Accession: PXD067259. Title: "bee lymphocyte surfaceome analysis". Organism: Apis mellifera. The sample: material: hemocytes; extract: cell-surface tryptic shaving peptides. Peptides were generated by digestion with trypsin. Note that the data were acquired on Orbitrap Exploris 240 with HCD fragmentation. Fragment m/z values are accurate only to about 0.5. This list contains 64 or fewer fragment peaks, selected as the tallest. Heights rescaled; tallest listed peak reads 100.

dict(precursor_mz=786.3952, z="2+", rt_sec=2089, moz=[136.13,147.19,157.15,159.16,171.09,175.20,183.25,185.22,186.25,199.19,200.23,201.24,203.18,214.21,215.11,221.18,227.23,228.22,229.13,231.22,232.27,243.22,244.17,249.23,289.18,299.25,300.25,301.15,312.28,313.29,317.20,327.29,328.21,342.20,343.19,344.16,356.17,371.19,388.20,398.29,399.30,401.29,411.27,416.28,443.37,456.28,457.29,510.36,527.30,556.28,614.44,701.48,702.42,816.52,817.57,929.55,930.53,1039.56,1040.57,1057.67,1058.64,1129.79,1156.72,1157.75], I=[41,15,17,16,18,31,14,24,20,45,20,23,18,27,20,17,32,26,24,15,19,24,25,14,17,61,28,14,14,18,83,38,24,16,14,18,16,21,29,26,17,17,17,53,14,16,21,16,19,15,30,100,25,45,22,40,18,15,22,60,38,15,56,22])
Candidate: DSNVVQIDSPVWGR (99%)
Mods: none; Calculated monoisotopic mass: 1570.7740 Da; Explained intensity: 54%; Backbone bonds with an ion: 9 of 13; Protein match: Hexamerin 70b (Hex70b, Q6J4Q1); Taxon: Apis mellifera; Neutral mass: 1570.776 Da; Order not shown by the fragments: D1-S2, P10-W12, G13-R14
Annotation: 157.15 is y1-H2O, 159.16 is imm(W), 175.20 is y1 or a2, 185.22 is b2-H2O, 203.18 is b2, 214.21 is y2-H2O, 232.27 is y2, 289.18 is a3, 299.25 is b3-H2O, 317.20 is b3, 388.20 is a4, 398.29 is b4-H2O, 401.29 is y3-NH3, 416.28 is b4, 614.44 is y5, 701.48 is y6, 702.42 is y6 isotope, 816.52 is y7, 817.57 is y7 isotope, 929.55 is y8, 930.53 is y8 isotope, 1040.57 is y9-NH3, 1057.67 is y9, 1058.64 is y9 isotope, 1156.72 is y10, 1157.75 is y10 isotope